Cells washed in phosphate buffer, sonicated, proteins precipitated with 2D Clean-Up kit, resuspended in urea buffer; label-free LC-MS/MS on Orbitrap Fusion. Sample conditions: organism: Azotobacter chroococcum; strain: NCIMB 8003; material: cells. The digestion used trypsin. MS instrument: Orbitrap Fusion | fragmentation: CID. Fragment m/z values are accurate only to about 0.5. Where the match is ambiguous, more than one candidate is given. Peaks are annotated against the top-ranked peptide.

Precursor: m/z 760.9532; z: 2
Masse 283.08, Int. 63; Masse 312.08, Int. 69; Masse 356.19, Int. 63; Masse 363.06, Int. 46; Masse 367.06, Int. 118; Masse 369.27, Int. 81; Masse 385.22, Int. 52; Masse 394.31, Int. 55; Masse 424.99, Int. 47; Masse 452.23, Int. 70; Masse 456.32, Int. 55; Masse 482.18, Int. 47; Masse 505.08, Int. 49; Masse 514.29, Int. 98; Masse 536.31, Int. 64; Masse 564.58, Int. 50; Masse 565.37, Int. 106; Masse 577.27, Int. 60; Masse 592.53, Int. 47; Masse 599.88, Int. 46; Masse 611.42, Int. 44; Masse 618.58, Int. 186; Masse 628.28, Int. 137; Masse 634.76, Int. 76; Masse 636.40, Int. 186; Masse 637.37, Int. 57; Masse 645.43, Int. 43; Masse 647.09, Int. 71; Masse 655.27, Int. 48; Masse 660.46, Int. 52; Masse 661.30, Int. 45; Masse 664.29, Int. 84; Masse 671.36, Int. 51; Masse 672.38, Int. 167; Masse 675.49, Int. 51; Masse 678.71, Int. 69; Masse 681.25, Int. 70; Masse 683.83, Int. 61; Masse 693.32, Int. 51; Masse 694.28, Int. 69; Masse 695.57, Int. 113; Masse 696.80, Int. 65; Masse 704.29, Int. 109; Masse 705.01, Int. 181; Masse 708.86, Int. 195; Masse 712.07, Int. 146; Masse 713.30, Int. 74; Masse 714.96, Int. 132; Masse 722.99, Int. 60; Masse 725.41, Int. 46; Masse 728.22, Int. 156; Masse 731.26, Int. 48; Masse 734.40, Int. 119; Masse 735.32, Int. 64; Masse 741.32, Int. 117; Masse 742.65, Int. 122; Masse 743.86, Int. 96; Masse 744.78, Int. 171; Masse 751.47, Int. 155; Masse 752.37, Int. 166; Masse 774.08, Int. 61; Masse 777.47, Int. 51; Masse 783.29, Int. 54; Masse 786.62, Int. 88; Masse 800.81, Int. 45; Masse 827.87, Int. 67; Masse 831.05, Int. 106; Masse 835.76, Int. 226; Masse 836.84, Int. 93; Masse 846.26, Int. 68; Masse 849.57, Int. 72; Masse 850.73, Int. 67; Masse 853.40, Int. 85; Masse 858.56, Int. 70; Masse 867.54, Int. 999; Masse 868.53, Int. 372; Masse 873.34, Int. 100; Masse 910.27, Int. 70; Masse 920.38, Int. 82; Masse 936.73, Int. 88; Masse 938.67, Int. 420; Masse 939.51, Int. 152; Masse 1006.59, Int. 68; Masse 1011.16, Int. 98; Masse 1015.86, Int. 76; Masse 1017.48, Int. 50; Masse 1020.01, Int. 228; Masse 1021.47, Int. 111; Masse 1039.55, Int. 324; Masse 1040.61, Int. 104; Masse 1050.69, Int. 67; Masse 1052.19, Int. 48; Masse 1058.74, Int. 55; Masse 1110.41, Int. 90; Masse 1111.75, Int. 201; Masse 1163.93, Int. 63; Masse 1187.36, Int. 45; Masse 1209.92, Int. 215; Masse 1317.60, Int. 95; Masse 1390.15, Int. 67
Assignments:
385.22 → y3 +LPR
456.32 → y4 +A
867.54 → y8
1039.55 → y10 +GD
1209.92 → y12 +IG
725.41 → b8
849.57 → y8-H2O
636.40 → b7-H2O
637.37 → b7-H2O isotope
868.53 → y8 isotope
1040.61 → y10 isotope
Candidate: VLVIGGDADPKALPR (prob. 95%)
Elemental formula: C68H117N19O20 | Theoretical neutral mass: 1519.8722 Da | Precursor mass error: +12.9 ppm | Bond coverage: 6 of 14 | Order not fixed by the main ion series: V1-V3, I4-G5, G6-D7, D9-K11, L13-R15